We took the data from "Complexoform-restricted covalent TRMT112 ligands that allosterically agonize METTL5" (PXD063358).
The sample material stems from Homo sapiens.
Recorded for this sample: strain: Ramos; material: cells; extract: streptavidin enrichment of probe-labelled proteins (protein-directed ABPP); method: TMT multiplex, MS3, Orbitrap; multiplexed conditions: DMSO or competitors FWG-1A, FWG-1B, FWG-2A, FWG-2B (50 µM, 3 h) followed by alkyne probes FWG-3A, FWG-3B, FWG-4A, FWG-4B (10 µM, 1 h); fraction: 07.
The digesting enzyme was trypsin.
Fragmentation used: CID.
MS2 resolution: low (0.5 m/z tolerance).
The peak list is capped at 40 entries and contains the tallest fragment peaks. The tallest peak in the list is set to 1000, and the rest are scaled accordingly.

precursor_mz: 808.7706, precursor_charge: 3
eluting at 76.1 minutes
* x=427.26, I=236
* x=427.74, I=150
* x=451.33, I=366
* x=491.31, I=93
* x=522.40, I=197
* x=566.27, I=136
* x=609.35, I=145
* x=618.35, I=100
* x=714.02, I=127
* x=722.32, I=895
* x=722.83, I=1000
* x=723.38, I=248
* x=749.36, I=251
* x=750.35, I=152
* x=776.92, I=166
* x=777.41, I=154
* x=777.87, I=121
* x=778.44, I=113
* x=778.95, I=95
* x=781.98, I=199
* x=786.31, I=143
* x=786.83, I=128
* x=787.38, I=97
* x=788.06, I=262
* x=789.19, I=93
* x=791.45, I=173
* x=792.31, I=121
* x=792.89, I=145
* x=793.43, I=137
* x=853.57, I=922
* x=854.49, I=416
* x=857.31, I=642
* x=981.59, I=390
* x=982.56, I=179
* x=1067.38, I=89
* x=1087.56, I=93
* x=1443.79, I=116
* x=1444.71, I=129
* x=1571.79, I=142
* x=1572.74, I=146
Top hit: (+304.21)-GQDGSPQIENIQPFSAK(+304.21), 0.90
Mods: a TMTpro tag on the N-terminus and a TMTpro tag on K17
Molecular formula: C94[13C]14H172N24[15N]4O34
Calculated monoisotopic mass: 2423.2942 Da
Precursor error: -1.7 ppm
Share of listed intensity explained: 55%
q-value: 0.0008
Source protein: Signal transducer and activator of transcription 6 (STAT6, P42226)
Precursor neutral mass: 2423.290 Da
Order not fixed by the main ion series: G1-S5, P6-I8, E9-I11, P13-F14
Explained peaks: b11++ (722.83) | y5 (853.57) | y5 13C (854.49) | y6 (981.59) | y1 (451.33) | b5 (749.36) | y5++ (427.26) | y2 (522.40) | y6 13C (982.56) | b12-H2O++ (777.41) | b5 13C (750.35) | b12 13C (1572.74) | y3 (609.35) | b12++ (786.31) | b12 (1571.79) | b11 13C (1444.71) | b11 (1443.79) | b8 (1087.56) | y6++ (491.31)